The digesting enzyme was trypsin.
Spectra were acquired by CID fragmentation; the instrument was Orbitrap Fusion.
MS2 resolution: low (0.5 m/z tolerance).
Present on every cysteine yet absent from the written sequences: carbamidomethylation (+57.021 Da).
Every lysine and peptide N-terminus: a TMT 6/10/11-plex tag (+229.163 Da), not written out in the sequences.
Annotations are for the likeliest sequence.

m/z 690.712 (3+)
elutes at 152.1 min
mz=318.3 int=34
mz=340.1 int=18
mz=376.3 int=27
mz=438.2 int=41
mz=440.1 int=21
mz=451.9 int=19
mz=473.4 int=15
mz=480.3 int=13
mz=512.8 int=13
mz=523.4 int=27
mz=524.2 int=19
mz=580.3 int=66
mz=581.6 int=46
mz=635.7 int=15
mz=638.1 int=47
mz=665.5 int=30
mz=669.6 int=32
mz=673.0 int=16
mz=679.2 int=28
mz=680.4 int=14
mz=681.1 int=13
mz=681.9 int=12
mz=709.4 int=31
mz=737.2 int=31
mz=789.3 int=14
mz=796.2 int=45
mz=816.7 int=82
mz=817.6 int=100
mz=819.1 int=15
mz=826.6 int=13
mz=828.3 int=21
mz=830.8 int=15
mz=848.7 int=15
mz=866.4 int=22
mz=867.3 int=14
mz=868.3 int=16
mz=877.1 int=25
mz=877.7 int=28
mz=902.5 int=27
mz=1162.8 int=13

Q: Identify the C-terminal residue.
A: Lysine, i.e. K.

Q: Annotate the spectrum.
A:
* 580.3 = y3
* 638.1 = b10++
* 796.2 = y5
* 737.2 = b12-H2O++
* 709.4 = y4
* 376.3 = y1
* 902.5 = b6
* 523.4 = y2
* 451.9 = b6++
* 789.3 = b5
* 512.8 = y7++
* 480.3 = b7++

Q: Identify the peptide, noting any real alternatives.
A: {"AFLDLLGSDLSEGM(ox)K": 0.99}

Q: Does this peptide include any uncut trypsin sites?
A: None.